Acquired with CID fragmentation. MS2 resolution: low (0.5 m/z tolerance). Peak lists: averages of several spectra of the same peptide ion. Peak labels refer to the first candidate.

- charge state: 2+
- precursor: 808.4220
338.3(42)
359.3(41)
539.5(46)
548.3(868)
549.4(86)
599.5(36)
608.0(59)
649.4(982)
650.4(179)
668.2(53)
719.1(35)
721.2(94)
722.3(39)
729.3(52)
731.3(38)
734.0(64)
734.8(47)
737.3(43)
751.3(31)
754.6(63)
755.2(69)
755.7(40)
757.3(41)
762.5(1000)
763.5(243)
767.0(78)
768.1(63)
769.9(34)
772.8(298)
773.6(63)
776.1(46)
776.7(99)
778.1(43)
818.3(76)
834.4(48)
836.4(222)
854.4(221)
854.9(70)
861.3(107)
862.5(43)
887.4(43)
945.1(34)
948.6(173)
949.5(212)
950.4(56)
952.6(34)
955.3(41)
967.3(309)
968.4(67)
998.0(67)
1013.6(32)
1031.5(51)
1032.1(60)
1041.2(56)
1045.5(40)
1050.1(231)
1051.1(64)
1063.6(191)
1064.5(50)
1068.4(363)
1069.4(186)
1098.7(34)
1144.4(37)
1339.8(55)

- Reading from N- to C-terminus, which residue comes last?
  R = arginine.

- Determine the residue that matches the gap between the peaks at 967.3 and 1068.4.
  The gap equals 101.1 and corresponds to threonine (T), which has a residue mass of 101.0.

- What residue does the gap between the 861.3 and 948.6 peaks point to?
  The spacing of 87.3 matches serine (S), whose residue mass is 87.0.

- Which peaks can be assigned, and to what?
  y2 +YR 338.3
y4 +PI 548.3
y5 +T 649.4
y6 +I 762.5
y7 +V 861.3
y8 +S 948.6
y9 +D 1063.6
y11 +YL 1339.8
b5 668.2
b6 +S 755.2
b7 +V 854.4
b8 +I 967.3
b9 +T 1068.4
y9-H2O 1045.5
b6-H2O 737.3
b7-H2O 836.4
b8-H2O 949.5
y4 M+1 549.4
y6 M+1 763.5
b8-H2O M+1 950.4
b8 M+1 968.4
y9 M+1 1064.5
b9 M+1 1069.4

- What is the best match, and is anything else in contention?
  1) EFYLDSVITPIYR (confidence 99%)

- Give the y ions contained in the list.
  y2, y4, y5, y6, y7, y8, y9 and y11.

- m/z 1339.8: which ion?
  The signal at m/z 1339.8 corresponds to y11, namely the last 11 residues (YLDSVITPIYR), charge 1+.

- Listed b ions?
  b5, b6, b7, b8 and b9.